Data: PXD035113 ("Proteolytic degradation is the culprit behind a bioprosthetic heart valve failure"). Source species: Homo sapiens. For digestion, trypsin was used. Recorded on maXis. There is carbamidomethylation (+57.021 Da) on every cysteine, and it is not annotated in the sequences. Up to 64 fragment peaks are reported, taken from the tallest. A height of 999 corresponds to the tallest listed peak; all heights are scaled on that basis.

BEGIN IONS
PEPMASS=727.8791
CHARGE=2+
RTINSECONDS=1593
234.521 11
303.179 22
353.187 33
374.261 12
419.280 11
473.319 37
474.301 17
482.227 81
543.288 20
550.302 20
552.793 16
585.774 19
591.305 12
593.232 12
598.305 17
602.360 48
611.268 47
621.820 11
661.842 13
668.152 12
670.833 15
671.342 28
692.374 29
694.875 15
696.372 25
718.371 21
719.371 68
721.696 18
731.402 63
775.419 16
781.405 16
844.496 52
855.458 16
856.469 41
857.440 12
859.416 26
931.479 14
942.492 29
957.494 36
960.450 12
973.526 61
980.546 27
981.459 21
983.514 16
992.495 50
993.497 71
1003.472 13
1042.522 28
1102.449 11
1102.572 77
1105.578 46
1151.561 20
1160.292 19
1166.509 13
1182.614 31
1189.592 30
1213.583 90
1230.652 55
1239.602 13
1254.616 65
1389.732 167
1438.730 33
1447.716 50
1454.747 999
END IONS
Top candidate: [Gln->pyro-Glu]-QLQEELEEVKAR
How sure: very high
Modified residues: cyclisation to pyroglutamate on the N-terminus; Precursor error: +1.6 ppm; Intensity explained: 57%; Bond coverage: 7 of 11; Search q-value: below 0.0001; Precursor neutral mass: 1453.744 Da
Assigned peaks: 353.19 b3, 473.32 y4, 482.23 b4, 543.29 y9-NH3++, 602.36 y5, 611.27 b5, 719.37 precursor-NH3++, 731.40 y6, 844.50 y7, 973.53 y8, 1102.57 y9, 1213.58 y10-NH3, 1230.65 y10, 1454.75 precursor